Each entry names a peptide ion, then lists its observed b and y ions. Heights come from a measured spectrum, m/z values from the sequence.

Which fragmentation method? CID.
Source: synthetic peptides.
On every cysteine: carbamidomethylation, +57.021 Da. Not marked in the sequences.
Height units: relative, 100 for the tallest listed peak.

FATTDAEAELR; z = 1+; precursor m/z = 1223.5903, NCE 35
417.25 1.0% "y(3)" | 488.28 21.0% "y(4)" | 617.33 3.0% "y(5)" | 688.36 100.0% "y(6)" | 736.31 1.0% "b(7)"
803.39 5.0% "y(7)" | 807.35 1.0% "b(8)" | 904.44 3.0% "y(8)" | 936.39 2.0% "b(9)" | 1005.48 5.0% "y(9)"
1049.48 1.0% "b(10)" | 1076.52 3.0% "y(10)"

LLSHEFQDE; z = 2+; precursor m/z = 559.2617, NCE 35
226.14 4.0% "b(4) 2+" | 227.18 18.0% "b(2)" | 263.09 46.0% "y(2)" | 314.21 7.0% "b(3)" | 364.19 1.0% "b(6) 2+"
391.15 12.0% "y(3)" | 402.66 3.0% "y(6) 2+" | 428.22 14.0% "b(7) 2+" | 446.18 9.0% "y(7) 2+" | 451.27 8.0% "b(4)"
485.74 69.0% "b(8) 2+" | 502.72 8.0% "y(8) 2+" | 538.21 26.0% "y(4)" | 580.31 12.0% "b(5)" | 667.26 3.0% "y(5)"
727.38 31.0% "b(6)" | 804.32 2.0% "y(6)" | 855.44 100.0% "b(7)" | 891.35 27.0% "y(7)" | 970.46 33.0% "b(8)"
1004.43 1.0% "y(8)"

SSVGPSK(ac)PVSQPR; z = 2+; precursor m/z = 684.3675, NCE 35
272.17 19.0% "y(2)" | 331.16 3.0% "b(4)" | 343.18 1.0% "b(7) 2+" | 400.23 10.0% "y(3)" | 427.25 2.0% "y(7) 2+"
441.24 1.0% "b(9) 2+" | 470.76 3.0% "y(8) 2+" | 487.26 24.0% "y(4)" | 515.25 1.0% "b(6)" | 519.29 50.0% "y(9) 2+"
547.80 100.0% "y(10) 2+" | 586.33 3.0% "y(5)" | 597.34 64.0% "y(11) 2+" | 640.85 5.0% "y(12) 2+" | 853.49 10.0% "y(7)"
881.47 12.0% "b(9)" | 940.52 4.0% "y(8)" | 968.50 4.0% "b(10)" | 1037.57 23.0% "y(9)" | 1094.60 13.0% "y(10)"
1096.56 16.0% "b(11)" | 1193.66 1.0% "y(11)"